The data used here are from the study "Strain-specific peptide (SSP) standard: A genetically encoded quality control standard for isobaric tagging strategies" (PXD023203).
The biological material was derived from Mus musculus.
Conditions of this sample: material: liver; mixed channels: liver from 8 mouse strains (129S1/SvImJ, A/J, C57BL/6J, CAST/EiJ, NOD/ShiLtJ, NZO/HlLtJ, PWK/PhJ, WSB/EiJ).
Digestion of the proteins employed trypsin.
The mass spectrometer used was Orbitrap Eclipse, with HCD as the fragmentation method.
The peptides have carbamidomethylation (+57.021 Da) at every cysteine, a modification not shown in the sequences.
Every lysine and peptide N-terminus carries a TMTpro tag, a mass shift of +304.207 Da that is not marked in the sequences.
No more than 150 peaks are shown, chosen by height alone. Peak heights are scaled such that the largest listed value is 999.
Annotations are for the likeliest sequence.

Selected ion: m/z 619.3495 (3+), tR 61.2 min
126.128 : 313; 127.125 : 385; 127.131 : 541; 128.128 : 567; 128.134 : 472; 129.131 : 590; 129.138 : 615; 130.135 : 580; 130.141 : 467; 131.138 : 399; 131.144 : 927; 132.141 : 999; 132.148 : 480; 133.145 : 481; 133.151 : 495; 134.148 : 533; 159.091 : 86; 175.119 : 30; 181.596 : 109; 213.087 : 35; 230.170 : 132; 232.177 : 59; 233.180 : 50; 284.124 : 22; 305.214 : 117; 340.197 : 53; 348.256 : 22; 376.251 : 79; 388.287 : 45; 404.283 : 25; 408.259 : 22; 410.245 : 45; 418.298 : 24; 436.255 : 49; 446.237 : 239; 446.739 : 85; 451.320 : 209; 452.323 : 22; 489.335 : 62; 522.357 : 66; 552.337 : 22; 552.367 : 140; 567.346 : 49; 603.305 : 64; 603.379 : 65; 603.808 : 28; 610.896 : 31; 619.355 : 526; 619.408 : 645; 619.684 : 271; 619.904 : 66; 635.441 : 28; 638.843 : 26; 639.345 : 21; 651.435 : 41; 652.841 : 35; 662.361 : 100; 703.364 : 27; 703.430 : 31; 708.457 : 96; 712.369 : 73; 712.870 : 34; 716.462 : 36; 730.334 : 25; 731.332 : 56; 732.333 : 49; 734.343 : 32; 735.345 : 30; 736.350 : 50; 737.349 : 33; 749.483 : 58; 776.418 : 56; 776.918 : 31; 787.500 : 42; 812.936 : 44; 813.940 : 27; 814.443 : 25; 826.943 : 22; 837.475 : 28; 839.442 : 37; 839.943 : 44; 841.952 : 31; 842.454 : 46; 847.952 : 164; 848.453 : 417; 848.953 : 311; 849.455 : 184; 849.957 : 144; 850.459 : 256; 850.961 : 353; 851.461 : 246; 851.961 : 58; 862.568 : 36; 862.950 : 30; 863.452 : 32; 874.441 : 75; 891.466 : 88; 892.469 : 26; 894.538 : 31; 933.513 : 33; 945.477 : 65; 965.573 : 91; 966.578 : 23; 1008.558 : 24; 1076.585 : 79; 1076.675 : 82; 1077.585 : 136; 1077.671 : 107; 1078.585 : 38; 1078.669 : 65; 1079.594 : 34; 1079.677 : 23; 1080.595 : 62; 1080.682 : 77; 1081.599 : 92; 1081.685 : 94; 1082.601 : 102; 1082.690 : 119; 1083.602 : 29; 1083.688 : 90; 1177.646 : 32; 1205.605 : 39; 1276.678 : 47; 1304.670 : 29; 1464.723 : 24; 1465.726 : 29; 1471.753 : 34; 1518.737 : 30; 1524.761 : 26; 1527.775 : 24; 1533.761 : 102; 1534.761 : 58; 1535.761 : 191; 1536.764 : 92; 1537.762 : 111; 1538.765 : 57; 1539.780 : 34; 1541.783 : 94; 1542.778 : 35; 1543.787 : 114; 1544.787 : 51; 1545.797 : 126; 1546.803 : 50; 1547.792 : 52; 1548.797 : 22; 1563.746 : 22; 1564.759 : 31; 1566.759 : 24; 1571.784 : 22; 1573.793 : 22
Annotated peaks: 451.320 [y1 +K], 552.367 [y2 +T], 651.435 [y3 +V], 708.457 [y4 +G], 894.538 [y5 +W], 965.573 [y6 +A], 1080.595 [y7 +D], 1177.646 [y8 +P], 436.255 [b1 +M], 340.197 [b3++ +SR], 891.466 [b5 +PD], 446.237 [b5++], 1205.605 [b8 +AWG], 603.305 [b8++], 1304.670 [b9 +V], 652.841 [b9++], 703.364 [b10++ +T], 662.361 [b3-NH3], 874.441 [b5-NH3], 945.477 [b6-NH3], 408.259 [a1], 1276.678 [a9], 284.124 [internal PDA], 159.091 [W immonium], 305.214 [cleaved tag], 126.128 [reporter ion], 127.125 [reporter ion], 127.131 [reporter ion], 128.128 [reporter ion], 128.134 [reporter ion], 129.131 [reporter ion], 129.138 [reporter ion], 130.135 [reporter ion], 130.141 [reporter ion], 131.138 [reporter ion], 131.144 [reporter ion], 132.141 [reporter ion], 132.148 [reporter ion], 133.145 [reporter ion], 133.151 [reporter ion], 134.148 [reporter ion], 446.739 [b5++ 13C], 452.323 [y1 13C], 603.808 [b8++ 13C], 892.469 [b5 13C], 966.578 [y6 13C]
Interpretation: MSRPDAWGVTK
Reliability: 99%
Modifications: only the fixed ones | Formula: C70[13C]14H136N18[15N]4O22S | Calculated monoisotopic mass: 1855.0271 Da | Mass error: -0.2 ppm | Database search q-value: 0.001 | Protein match: Betaine--homocysteine S-methyltransferase 1 (Bhmt, O35490) | Species: Mus musculus | Precursor neutral mass: 1855.027 Da